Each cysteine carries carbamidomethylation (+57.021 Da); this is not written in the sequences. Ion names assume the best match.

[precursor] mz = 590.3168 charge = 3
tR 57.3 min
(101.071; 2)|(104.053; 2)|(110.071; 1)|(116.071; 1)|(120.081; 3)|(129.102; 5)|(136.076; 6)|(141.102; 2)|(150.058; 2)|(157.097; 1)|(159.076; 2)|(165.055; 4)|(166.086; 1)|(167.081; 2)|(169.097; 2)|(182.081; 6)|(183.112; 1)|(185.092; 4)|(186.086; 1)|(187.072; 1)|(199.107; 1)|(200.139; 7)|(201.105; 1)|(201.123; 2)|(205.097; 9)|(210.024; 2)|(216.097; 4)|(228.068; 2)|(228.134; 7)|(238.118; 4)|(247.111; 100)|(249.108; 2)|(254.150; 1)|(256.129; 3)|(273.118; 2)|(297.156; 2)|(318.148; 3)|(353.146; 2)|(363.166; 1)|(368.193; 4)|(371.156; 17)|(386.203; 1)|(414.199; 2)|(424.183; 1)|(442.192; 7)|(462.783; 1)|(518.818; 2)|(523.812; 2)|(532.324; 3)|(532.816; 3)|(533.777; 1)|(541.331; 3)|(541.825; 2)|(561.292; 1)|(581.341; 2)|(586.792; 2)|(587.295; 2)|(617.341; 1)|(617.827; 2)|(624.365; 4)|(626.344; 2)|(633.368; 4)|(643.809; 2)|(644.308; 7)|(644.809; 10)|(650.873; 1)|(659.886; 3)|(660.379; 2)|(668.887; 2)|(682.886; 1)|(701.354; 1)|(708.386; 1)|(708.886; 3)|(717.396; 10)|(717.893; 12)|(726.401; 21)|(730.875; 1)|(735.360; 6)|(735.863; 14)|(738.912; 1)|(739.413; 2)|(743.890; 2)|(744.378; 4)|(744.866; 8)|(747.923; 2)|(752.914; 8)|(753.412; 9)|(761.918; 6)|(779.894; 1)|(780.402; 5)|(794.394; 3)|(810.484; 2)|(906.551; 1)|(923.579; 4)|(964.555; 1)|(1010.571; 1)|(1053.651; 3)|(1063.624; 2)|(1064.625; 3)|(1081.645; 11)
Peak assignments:
150.058 → y1 +M
247.111 → y2 +P
318.148 → y3 +A
186.086 → b2 +QG
810.484 → b8
923.579 → b9 +I
1081.645 → b11 +SA
541.331 → b11^2
633.368 → b13^2 +PS
668.887 → b14^2 +A
726.401 → b15^2 +D
761.918 → b16^2 +A
906.551 → b9-17
1063.624 → b11-18
1064.625 → b11-17
532.324 → b11-18^2
532.816 → b11-17^2
581.341 → b12-17^2
624.365 → b13-18^2
659.886 → b14-18^2
660.379 → b14-17^2
717.396 → b15-18^2
717.893 → b15-17^2
752.914 → b16-18^2
753.412 → b16-17^2
101.071 → a1
1053.651 → a11
141.102 → AP-28 internal
157.097 → PS-28 internal
159.076 → SA internal
167.081 → PS-18 internal
169.097 → AP internal
183.112 → IS-18 internal
185.092 → PS internal
187.072 → AD internal
200.139 → AK internal
201.123 → IS internal
238.118 → SAP-18 internal
256.129 → SAP internal
371.156 → PSAD internal
442.192 → PSADA internal
104.053 → imm M
Candidate: QGGAKRVIISAPSADAPM
Estimated probability: 0.99
PTMs: none; Monoisotopic mass: 1767.9302 Da; Mass error: -0.9 ppm; Explained intensity: 63%; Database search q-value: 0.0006; Source protein: Glyceraldehyde-3-phosphate dehydrogenase (GAPDH, P04406); Species: Homo sapiens; Specificity: one end was not made by the enzyme; Residues the ladder does not order: Q1-G2, G3-I8, S10-A11, P12-S13

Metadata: The biological source of the sample is Homo sapiens. Proteolysis: chymotrypsin. Spectra were acquired by HCD fragmentation; the instrument was Q Exactive Plus.